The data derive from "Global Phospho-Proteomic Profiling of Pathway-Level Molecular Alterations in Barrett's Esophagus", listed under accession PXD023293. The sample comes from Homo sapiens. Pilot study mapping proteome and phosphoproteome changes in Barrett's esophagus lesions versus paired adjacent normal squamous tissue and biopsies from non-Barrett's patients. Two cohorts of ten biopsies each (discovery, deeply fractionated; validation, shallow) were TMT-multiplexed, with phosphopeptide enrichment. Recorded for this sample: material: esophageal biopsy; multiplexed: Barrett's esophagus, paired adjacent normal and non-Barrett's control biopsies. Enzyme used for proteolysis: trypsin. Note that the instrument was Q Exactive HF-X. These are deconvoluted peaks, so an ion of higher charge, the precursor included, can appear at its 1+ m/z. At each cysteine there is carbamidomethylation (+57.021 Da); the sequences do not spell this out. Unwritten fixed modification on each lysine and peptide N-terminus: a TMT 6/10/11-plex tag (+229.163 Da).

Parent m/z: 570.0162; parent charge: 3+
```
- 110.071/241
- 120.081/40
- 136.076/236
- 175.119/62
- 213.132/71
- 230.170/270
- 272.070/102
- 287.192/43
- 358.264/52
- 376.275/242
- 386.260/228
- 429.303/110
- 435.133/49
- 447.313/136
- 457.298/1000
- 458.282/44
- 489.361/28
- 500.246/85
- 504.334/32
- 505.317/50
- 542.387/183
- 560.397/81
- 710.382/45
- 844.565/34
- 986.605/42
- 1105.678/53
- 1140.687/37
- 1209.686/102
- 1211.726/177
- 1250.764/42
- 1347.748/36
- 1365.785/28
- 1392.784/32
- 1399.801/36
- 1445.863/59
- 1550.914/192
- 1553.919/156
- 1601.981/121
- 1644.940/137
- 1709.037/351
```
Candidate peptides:
  LDKGNFAGAK 90%
PTMs: only the fixed ones; Mass error: -1.2 ppm; Intensity explained: 20%; Neutral mass: 1707.027 Da
Peak assignments: 230.170 = cleaved tag, 376.275 = y1, 447.313 = y2, 429.303 = y2-H2O, 358.264 = y1-H2O, 458.282 = b2, 1250.764 = y8, 986.605 = b5, 120.081 = imm(F), 504.334 = y3, 1365.785 = y9